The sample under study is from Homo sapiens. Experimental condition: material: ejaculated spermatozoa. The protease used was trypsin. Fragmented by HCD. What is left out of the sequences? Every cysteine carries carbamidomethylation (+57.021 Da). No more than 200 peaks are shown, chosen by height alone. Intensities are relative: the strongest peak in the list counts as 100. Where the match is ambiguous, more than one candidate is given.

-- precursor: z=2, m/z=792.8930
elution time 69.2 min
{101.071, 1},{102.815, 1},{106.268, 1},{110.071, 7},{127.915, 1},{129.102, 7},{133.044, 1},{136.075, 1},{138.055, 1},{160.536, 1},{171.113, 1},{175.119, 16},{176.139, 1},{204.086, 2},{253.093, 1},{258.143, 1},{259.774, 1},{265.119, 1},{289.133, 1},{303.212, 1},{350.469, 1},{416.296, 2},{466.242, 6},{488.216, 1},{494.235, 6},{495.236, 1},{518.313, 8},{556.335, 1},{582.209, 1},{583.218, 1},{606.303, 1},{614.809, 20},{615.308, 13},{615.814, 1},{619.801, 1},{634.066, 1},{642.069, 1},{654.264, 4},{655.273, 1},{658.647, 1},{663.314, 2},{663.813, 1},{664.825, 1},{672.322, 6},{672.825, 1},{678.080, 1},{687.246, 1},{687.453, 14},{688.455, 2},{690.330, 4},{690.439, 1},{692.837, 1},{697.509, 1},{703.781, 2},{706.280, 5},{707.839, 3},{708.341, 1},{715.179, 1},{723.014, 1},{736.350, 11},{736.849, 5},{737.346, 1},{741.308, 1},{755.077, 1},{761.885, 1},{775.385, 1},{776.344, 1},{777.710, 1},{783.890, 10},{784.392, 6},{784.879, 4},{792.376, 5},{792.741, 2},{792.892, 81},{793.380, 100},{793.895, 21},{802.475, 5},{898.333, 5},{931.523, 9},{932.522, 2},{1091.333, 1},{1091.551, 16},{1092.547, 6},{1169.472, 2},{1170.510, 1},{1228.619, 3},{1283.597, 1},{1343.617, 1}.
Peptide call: LGADHCEDSAILKR [99%]
Modified residues: only the fixed ones
Formula: C65H109N21O23S
Precursor mass error: -0.7 ppm
Backbone bonds with an ion: 11 of 13
Organism: Homo sapiens
Measured neutral mass: 1583.771 Da
Residues the ladder does not order: S9-I11
Annotation:
110.07 immonium H
133.04 immonium C(cam)
171.11 b2+
175.12 y1+
253.09 internal DH
303.21 y2+
416.30 y3+
466.24 a5+
494.24 b5+
495.24 b5+ 13C
614.81 y10++
615.31 y10++ 13C
615.81 y10++ 13C2
654.26 b6+
655.27 b6+ 13C
663.31 y11-H2O++
663.81 y11-H2O++ 13C
672.32 y11++
672.83 y11++ 13C
687.45 y6+
688.46 y6+ 13C
707.84 y12++
708.34 y12++ 13C
736.35 y13++
736.85 y13++ 13C
737.35 y13++ 13C2
783.89 p-H2O++
784.39 p-H2O++ 13C
792.89 p++
802.48 y7+
898.33 b8+
931.52 y8+
932.52 y8+ 13C
1091.55 y9+
1092.55 y9+ 13C
1169.47 b11+
1228.62 y10+
1343.62 y11+